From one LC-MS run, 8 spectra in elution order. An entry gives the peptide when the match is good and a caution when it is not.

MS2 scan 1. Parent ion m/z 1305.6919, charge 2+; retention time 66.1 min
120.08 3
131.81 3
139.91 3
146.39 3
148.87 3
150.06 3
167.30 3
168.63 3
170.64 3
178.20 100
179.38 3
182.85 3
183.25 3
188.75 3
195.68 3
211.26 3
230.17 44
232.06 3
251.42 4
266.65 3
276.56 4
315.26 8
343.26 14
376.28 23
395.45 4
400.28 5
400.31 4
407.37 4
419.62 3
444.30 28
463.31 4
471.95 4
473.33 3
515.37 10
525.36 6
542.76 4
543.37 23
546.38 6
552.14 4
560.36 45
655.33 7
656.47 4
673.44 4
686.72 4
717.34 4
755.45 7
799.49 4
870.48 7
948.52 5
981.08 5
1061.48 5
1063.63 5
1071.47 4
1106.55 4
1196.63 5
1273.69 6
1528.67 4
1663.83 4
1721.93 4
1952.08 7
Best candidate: (tmt)-LTVPDDM(ox)AANC(cam)IYLNIPSK(tmt) via the M+1 peak, 0.99
PTMs: a TMT 6/10/11-plex tag on the N-terminus, oxidation on M7, carbamidomethylation on C11 and a TMT 6/10/11-plex tag on K19
Formula: C109[13C]8H191N25[15N]2O35S2
Intensity explained: 45%
Bond coverage: 10 of 18
Peak annotations:
120.08 3 none
131.81 3 none
139.91 3 none
146.39 3 none
148.87 3 none
150.06 3 none
167.30 3 none
168.63 3 none
170.64 3 none
178.20 100 none
179.38 3 none
182.85 3 none
183.25 3 none
188.75 3 none
195.68 3 none
211.26 3 none
230.17 44 cleaved tag
232.06 3 none
251.42 4 none
266.65 3 none
276.56 4 none
315.26 8 a1
343.26 14 b1
376.28 23 y1
395.45 4 none
400.28 5 none
400.31 4 none
407.37 4 none
419.62 3 none
444.30 28 b2
463.31 4 y2
471.95 4 none
473.33 3 none
515.37 10 a3
525.36 6 b3-18
542.76 4 none
543.37 23 b3
546.38 6 none
552.14 4 none
560.36 45 y3
655.33 7 none
656.47 4 none
673.44 4 y4
686.72 4 none
717.34 4 none
755.45 7 b5
799.49 4 none
870.48 7 b6
948.52 5 none
981.08 5 none
1061.48 5 none
1063.63 5 y7
1071.47 4 none
1106.55 4 none
1196.63 5 none
1273.69 6 none
1528.67 4 none
1663.83 4 none
1721.93 4 none
1952.08 7 none

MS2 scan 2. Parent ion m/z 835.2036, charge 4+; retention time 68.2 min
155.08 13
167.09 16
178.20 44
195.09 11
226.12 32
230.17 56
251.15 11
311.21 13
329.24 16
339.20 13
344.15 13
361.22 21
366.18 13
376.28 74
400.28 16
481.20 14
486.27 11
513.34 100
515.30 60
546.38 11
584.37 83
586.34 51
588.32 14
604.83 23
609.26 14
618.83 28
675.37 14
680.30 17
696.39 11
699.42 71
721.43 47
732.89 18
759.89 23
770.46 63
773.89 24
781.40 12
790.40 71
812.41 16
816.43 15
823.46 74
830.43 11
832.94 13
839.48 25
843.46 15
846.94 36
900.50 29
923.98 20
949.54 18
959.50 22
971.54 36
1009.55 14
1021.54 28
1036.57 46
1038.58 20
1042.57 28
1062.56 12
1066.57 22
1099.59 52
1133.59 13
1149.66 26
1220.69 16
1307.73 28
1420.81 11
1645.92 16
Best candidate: unknown

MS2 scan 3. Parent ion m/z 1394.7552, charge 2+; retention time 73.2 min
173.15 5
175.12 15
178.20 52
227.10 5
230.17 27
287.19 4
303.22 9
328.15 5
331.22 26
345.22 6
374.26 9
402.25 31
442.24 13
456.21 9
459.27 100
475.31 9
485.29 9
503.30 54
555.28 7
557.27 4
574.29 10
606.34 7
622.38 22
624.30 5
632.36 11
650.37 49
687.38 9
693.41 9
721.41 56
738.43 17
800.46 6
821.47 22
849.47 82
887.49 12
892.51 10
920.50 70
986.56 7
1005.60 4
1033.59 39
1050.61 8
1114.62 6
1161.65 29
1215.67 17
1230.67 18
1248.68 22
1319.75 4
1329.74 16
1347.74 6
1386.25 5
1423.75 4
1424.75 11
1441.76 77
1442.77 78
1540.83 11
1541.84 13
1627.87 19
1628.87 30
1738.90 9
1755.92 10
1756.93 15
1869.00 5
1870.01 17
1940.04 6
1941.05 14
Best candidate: (tmt)-TATFAQALQSVPETQVSILDNGLR, 0.99
PTMs: a TMT 6/10/11-plex tag on the N-terminus
Formula: C119[13C]4H203N32[15N]O40
Precursor error: -0.4 ppm
Intensity explained: 91%
Bond coverage: 21 of 23
Specificity: one end was not made by the enzyme
Peak annotations:
173.15 5 none
175.12 15 y1
178.20 52 none
227.10 5 internal PE
230.17 27 cleaved tag
287.19 4 none
303.22 9 a1
328.15 5 internal PET
331.22 26 b1
345.22 6 y3
374.26 9 a2
402.25 31 b2
442.24 13 y4-17
456.21 9 internal PETQ
459.27 100 y4
475.31 9 a3
485.29 9 b3-18
503.30 54 b3
555.28 7 internal PETQV
557.27 4 y5-17
574.29 10 y5
606.34 7 none
622.38 22 a4
624.30 5 none
632.36 11 b4-18
650.37 49 b4
687.38 9 y6
693.41 9 a5
721.41 56 b5
738.43 17 none
800.46 6 y7
821.47 22 a6
849.47 82 b6
887.49 12 y8
892.51 10 a7
920.50 70 b7
986.56 7 y9
1005.60 4 a8
1033.59 39 b8
1050.61 8 none
1114.62 6 y10
1161.65 29 b9
1215.67 17 y11
1230.67 18 b10-18
1248.68 22 b10
1319.75 4 a11
1329.74 16 b11-18
1347.74 6 b11
1386.25 5 parent-17^2
1423.75 4 y13-18
1424.75 11 y13-17
1441.76 77 y13
1442.77 78 y13 13C
1540.83 11 y14
1541.84 13 y14 13C
1627.87 19 y15
1628.87 30 y15 13C
1738.90 9 y16-17
1755.92 10 y16
1756.93 15 y16 13C
1869.00 5 y17
1870.01 17 none
1940.04 6 y18
1941.05 14 y18 13C

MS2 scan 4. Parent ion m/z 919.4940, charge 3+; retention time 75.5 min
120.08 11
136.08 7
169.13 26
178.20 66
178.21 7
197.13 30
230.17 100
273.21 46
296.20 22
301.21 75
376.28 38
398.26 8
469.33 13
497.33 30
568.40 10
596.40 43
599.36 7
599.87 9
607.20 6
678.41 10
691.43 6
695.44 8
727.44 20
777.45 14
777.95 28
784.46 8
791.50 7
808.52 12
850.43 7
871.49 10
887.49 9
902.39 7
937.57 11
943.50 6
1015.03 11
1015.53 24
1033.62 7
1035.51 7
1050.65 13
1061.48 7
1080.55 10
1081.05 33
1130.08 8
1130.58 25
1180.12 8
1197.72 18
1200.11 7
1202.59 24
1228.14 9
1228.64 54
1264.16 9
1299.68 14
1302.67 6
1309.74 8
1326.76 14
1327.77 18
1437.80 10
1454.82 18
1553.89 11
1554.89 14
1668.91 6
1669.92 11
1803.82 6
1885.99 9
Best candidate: (tmt)-APVVMGSSEDVQEFLEIYRK(tmt) via the M+1 peak, 0.90
PTMs: a TMT 6/10/11-plex tag on the N-terminus and a TMT 6/10/11-plex tag on K20
Formula: C118[13C]8H201N27[15N]2O37S
Intensity explained: 84%
Bond coverage: 17 of 19
Peak annotations:
120.08 11 imm F
136.08 7 imm Y
169.13 26 internal PV-28
178.20 66 none
178.21 7 none
197.13 30 internal PV
230.17 100 cleaved tag
273.21 46 a1
296.20 22 internal PVV
301.21 75 b1
376.28 38 y1
398.26 8 b2
469.33 13 a3
497.33 30 b3
568.40 10 a4
596.40 43 b4
599.36 7 y7^2
599.87 9 y7^2 13C
607.20 6 none
678.41 10 y3-17
691.43 6 none
695.44 8 y3
727.44 20 b5
777.45 14 y10^2
777.95 28 y10^2 13C
784.46 8 b6
791.50 7 y4-17
808.52 12 y4
850.43 7 none
871.49 10 b7
887.49 9 none
902.39 7 none
937.57 11 y5
943.50 6 none
1015.03 11 y15^2
1015.53 24 y15^2 13C
1033.62 7 y6-17
1035.51 7 none
1050.65 13 y6
1061.48 7 none
1080.55 10 y16^2
1081.05 33 y16^2 13C
1130.08 8 y17^2
1130.58 25 y17^2 13C
1180.12 8 none
1197.72 18 y7
1200.11 7 none
1202.59 24 b10
1228.14 9 y19^2
1228.64 54 y19^2 13C
1264.16 9 none
1299.68 14 none
1302.67 6 none
1309.74 8 y8-17
1326.76 14 y8
1327.77 18 y8 13C
1437.80 10 y9-17
1454.82 18 y9
1553.89 11 y10
1554.89 14 y10 13C
1668.91 6 y11
1669.92 11 y11 13C
1803.82 6 none
1885.99 9 none

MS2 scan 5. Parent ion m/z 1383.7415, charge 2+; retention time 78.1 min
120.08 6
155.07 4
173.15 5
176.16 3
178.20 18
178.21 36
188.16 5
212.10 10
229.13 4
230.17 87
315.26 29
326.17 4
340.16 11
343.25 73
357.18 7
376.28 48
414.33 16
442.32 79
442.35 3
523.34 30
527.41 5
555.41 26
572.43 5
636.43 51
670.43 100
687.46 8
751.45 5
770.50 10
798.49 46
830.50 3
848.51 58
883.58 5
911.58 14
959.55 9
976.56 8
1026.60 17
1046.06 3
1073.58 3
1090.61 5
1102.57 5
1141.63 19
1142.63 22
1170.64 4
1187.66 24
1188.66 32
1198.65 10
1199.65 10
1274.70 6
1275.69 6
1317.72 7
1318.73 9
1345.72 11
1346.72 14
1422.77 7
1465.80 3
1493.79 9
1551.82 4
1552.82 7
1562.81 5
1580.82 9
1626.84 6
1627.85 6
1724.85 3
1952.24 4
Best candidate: (tmt)-LVIDQIDN(deam)GFFSPNQPDLFK(tmt), 0.99
PTMs: a TMT 6/10/11-plex tag on the N-terminus, deamidation on N8 and a TMT 6/10/11-plex tag on K20
Formula: C123[13C]8H198N26[15N]2O37
Precursor error: +0.1 ppm
Intensity explained: 85%
Bond coverage: 19 of 19
Peak annotations:
120.08 6 imm F
155.07 4 none
173.15 5 none
176.16 3 none
178.20 18 none
178.21 36 none
188.16 5 none
212.10 10 internal PN
229.13 4 none
230.17 87 cleaved tag
315.26 29 a1
326.17 4 internal PDL
340.16 11 internal PNQ
343.25 73 b1
357.18 7 internal IDQ
376.28 48 y1
414.33 16 a2
442.32 79 b2
442.35 3 none
523.34 30 y2
527.41 5 a3
555.41 26 b3
572.43 5 none
636.43 51 y3
670.43 100 b4
687.46 8 none
751.45 5 y4
770.50 10 a5
798.49 46 b5
830.50 3 y5-18
848.51 58 y5
883.58 5 a6
911.58 14 b6
959.55 9 y6-17
976.56 8 y6
1026.60 17 b7
1046.06 3 none
1073.58 3 y7-17
1090.61 5 y7
1102.57 5 none
1141.63 19 b8
1142.63 22 b8 13C
1170.64 4 y8-17
1187.66 24 y8
1188.66 32 y8 13C
1198.65 10 b9
1199.65 10 b9 13C
1274.70 6 y9
1275.69 6 y9 13C
1317.72 7 a10
1318.73 9 a10 13C
1345.72 11 b10
1346.72 14 b10 13C
1422.77 7 none
1465.80 3 none
1493.79 9 none
1551.82 4 none
1552.82 7 none
1562.81 5 none
1580.82 9 none
1626.84 6 none
1627.85 6 none
1724.85 3 none
1952.24 4 none

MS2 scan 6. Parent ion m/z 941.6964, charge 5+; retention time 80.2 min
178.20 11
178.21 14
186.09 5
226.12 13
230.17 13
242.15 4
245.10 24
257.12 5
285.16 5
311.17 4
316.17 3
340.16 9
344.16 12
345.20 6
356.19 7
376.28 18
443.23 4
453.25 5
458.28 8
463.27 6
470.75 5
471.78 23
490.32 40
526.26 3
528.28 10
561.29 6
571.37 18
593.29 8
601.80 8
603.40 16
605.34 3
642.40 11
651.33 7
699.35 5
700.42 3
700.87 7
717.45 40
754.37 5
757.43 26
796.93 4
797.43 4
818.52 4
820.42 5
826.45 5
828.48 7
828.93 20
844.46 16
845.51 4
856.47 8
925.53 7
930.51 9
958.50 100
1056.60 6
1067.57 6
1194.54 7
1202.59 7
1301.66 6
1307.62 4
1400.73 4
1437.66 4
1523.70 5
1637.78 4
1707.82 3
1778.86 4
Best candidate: (tmt)-DLIADSNPM(ox)VVANAVAALSEISESHPNSNLLDLNPQNINK(tmt) via the M+2 peak, 0.85
PTMs: a TMT 6/10/11-plex tag on the N-terminus, oxidation on M9 and a TMT 6/10/11-plex tag on K40
Formula: C196[13C]8H335N53[15N]2O69S
Intensity explained: 75%
Bond coverage: 18 of 39
Peak annotations:
178.20 11 none
178.21 14 none
186.09 5 internal AN
226.12 13 internal PQ
230.17 13 cleaved tag
242.15 4 internal AVA
245.10 24 internal PM(ox)
257.12 5 internal ANA
285.16 5 internal VAN
311.17 4 none
316.17 3 none
340.16 9 internal NPQ
344.16 12 internal PM(ox)V
345.20 6 b1
356.19 7 internal QNI
376.28 18 y1
443.23 4 internal PM(ox)VV
453.25 5 internal LNPQ
458.28 8 b2
463.27 6 y6-17^2
470.75 5 none
471.78 23 y6^2
490.32 40 y2
526.26 3 internal PNSNL
528.28 10 none
561.29 6 none
571.37 18 b3
593.29 8 none
601.80 8 none
603.40 16 y3
605.34 3 none
642.40 11 b4
651.33 7 none
699.35 5 none
700.42 3 y4-17
700.87 7 none
717.45 40 y4
754.37 5 none
757.43 26 b5
796.93 4 none
797.43 4 none
818.52 4 none
820.42 5 none
826.45 5 b6-18
828.48 7 y5-17
828.93 20 none
844.46 16 b6
845.51 4 y5
856.47 8 y13^2
925.53 7 y6-17
930.51 9 a7
958.50 100 b7
1056.60 6 y7
1067.57 6 none
1194.54 7 none
1202.59 7 b9
1301.66 6 b10
1307.62 4 none
1400.73 4 b11
1437.66 4 none
1523.70 5 none
1637.78 4 none
1707.82 3 none
1778.86 4 none

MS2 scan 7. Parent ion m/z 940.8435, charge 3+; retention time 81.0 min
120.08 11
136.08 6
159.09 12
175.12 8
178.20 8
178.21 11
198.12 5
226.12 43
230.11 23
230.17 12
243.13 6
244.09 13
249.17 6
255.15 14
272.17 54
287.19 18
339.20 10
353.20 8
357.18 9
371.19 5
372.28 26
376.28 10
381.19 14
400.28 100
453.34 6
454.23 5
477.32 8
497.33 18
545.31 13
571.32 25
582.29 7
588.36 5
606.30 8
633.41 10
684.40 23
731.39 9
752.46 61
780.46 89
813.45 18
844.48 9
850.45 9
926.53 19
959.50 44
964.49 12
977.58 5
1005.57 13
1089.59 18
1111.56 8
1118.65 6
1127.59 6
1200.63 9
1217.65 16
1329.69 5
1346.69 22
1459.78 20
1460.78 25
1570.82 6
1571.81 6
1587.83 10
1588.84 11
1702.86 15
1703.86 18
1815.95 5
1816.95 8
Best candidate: (tmt)-GLPPWPQLN(deam)QLEQYLEIGLEPR, 0.95
PTMs: a TMT 6/10/11-plex tag on the N-terminus and deamidation on N9
Formula: C128[13C]4H203N30[15N]O37
Precursor error: +0.9 ppm
Intensity explained: 79%
Bond coverage: 17 of 21
Peak annotations:
120.08 11 none
136.08 6 imm Y
159.09 12 imm W
175.12 8 y1
178.20 8 none
178.21 11 none
198.12 5 internal PQ-28
226.12 43 internal PQ
230.11 23 none
230.17 12 cleaved tag
243.13 6 internal LE
244.09 13 internal N(deam)Q
249.17 6 none
255.15 14 y2-17
272.17 54 y2
287.19 18 b1
339.20 10 internal PQL
353.20 8 none
357.18 9 internal QLN(deam)
371.19 5 internal QLE
372.28 26 a2
376.28 10 none
381.19 14 internal PPW
400.28 100 b2
453.34 6 none
454.23 5 internal PQLN(deam)
477.32 8 none
497.33 18 b3
545.31 13 none
571.32 25 y5
582.29 7 internal PQLN(deam)Q
588.36 5 none
606.30 8 internal PPWPQ
633.41 10 none
684.40 23 y6
731.39 9 none
752.46 61 a5
780.46 89 b5
813.45 18 y7
844.48 9 none
850.45 9 none
926.53 19 y8
959.50 44 none
964.49 12 none
977.58 5 a7
1005.57 13 b7
1089.59 18 y9
1111.56 8 none
1118.65 6 b8
1127.59 6 none
1200.63 9 y10-17
1217.65 16 y10
1329.69 5 none
1346.69 22 y11
1459.78 20 y12
1460.78 25 y12 13C
1570.82 6 y13-17
1571.81 6 y13-17 13C
1587.83 10 y13
1588.84 11 y13 13C
1702.86 15 y14
1703.86 18 y14 13C
1815.95 5 y15
1816.95 8 y15 13C

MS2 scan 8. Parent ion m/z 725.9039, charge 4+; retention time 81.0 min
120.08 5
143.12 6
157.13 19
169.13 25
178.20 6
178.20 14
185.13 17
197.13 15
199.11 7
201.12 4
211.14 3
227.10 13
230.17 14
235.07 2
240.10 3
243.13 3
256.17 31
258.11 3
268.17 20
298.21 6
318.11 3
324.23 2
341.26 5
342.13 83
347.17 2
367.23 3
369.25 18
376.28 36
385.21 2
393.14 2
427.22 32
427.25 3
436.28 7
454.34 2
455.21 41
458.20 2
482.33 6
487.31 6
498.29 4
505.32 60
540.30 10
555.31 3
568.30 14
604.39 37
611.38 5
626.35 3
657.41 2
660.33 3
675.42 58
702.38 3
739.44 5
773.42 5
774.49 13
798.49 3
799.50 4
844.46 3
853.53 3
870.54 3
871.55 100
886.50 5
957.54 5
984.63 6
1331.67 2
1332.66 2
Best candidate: AIALLEQFASM(ox)TGIPEDIIPVAVEK(tmt), 0.98
PTMs: oxidation on M11 and a TMT 6/10/11-plex tag on K25
Formula: C129[13C]4H219N28[15N]O40S
Precursor error: +1.6 ppm
Intensity explained: 86%
Bond coverage: 15 of 24
Peak annotations:
120.08 5 imm F
143.12 6 none
157.13 19 a2
169.13 25 internal PV-28
178.20 6 none
178.20 14 none
185.13 17 b2
197.13 15 internal PV
199.11 7 internal PE-28
201.12 4 none
211.14 3 internal IP
227.10 13 internal PE
230.17 14 cleaved tag
235.07 2 internal SM(ox)
240.10 3 internal EQ-18
243.13 3 internal LE
256.17 31 b3
258.11 3 internal EQ
268.17 20 internal GIP
298.21 6 internal IAL
318.11 3 none
324.23 2 internal IIP
341.26 5 a4
342.13 83 internal PED
347.17 2 internal QFA
367.23 3 internal PVAV
369.25 18 b4
376.28 36 y1
385.21 2 none
393.14 2 internal SM(ox)TG
427.22 32 none
427.25 3 internal ALLE
436.28 7 y6^2
454.34 2 a5
455.21 41 internal IPED
458.20 2 none
482.33 6 b5
487.31 6 y2-18
498.29 4 none
505.32 60 y2
540.30 10 none
555.31 3 none
568.30 14 internal PEDII
604.39 37 y3
611.38 5 b6
626.35 3 none
657.41 2 y4-18
660.33 3 none
675.42 58 y4
702.38 3 none
739.44 5 b7
773.42 5 none
774.49 13 y5
798.49 3 none
799.50 4 none
844.46 3 none
853.53 3 y6-18
870.54 3 none
871.55 100 y6
886.50 5 b8
957.54 5 b9
984.63 6 y7
1331.67 2 b13-18
1332.66 2 none

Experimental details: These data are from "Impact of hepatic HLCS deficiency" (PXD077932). This one is from Mus musculus. Sample conditions: run type: fraction series; material: liver; genotype: Hlcs floxed; time: 24 h fasted; tmt mix: eGFP-injected control and iCre-injected Hlcs liver knockout; fraction: 8. Digestion was done with trypsin. The peptide ions were fragmented by HCD; the mass spectrometer was Orbitrap Fusion Lumos.